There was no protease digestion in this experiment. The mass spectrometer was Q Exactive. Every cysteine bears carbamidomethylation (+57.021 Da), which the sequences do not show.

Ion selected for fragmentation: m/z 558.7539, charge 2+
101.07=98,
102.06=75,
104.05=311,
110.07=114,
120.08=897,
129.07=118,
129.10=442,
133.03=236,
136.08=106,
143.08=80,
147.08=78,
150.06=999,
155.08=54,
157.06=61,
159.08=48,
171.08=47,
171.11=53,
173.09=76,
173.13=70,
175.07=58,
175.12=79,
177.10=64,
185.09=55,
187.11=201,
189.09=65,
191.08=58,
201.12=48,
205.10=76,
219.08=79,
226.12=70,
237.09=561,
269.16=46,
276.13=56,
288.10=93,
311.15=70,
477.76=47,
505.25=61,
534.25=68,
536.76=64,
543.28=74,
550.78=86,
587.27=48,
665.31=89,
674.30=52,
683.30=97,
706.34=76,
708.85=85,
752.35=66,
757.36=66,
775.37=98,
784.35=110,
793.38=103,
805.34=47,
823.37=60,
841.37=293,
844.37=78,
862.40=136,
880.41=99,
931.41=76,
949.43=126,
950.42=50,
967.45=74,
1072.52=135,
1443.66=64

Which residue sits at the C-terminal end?
M (methionine).

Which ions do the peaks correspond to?
* 150.06 = y1
* 237.09 = y2
* 683.30 = y7
* 784.35 = y8
* 841.37 = y9
* 129.07 = b2
* 276.13 = b3
* 793.38 = b9
* 880.41 = b10
* 967.45 = b11
* 219.08 = y2-H2O
* 823.37 = y9-H2O
* 775.37 = b9-H2O
* 862.40 = b10-H2O
* 949.43 = b11-H2O
* 950.42 = b11-NH3
* 101.07 = a2
* 147.08 = internal-SS-CO
* 157.06 = internal-SS-H2O
* 159.08 = internal-GT
* 175.07 = internal-SS
* 177.10 = internal-GF-CO
* 205.10 = internal-GF
* 104.05 = M immonium
* 120.08 = F immonium

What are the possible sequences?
{"AGFGTKGSSSSM": "99%"}